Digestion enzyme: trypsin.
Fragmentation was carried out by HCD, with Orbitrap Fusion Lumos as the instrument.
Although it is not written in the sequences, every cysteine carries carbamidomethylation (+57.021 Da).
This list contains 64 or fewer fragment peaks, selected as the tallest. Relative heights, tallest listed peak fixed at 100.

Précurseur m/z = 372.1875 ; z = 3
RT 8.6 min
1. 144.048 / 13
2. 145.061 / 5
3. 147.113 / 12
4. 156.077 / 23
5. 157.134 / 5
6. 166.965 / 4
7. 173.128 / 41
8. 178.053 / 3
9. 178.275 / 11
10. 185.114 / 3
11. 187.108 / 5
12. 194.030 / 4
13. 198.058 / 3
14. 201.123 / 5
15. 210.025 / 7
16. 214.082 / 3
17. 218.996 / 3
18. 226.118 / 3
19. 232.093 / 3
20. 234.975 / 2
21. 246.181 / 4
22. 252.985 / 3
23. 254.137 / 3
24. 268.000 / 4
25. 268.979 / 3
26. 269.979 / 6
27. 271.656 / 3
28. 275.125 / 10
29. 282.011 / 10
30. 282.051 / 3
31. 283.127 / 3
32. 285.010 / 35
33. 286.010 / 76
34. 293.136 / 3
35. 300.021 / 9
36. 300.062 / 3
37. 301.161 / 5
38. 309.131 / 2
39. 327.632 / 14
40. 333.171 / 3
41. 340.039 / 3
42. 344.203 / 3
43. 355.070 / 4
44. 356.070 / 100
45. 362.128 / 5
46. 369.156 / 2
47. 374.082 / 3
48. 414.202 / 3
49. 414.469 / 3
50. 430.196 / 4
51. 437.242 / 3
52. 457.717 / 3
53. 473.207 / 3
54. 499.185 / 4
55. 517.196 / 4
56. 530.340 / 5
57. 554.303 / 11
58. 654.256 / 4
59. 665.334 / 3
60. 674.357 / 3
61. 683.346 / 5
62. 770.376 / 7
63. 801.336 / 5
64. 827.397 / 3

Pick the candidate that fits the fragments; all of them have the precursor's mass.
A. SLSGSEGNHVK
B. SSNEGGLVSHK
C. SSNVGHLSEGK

It's A: SLSGSEGNHVK. b and y ions with a match: 9 for A, 1 for B and 2 for C.

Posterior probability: 99%
Labelled peaks: y1 at 147.113 | y2 at 246.181 | y5 at 554.303 | y6 at 683.346 | y7 at 770.376 | y8 at 827.397 | y8++ at 414.202 | y9++ at 457.717 | b2 at 201.123 | y6-H2O at 665.334 | y6-H2O++ at 333.171 | a2 at 173.128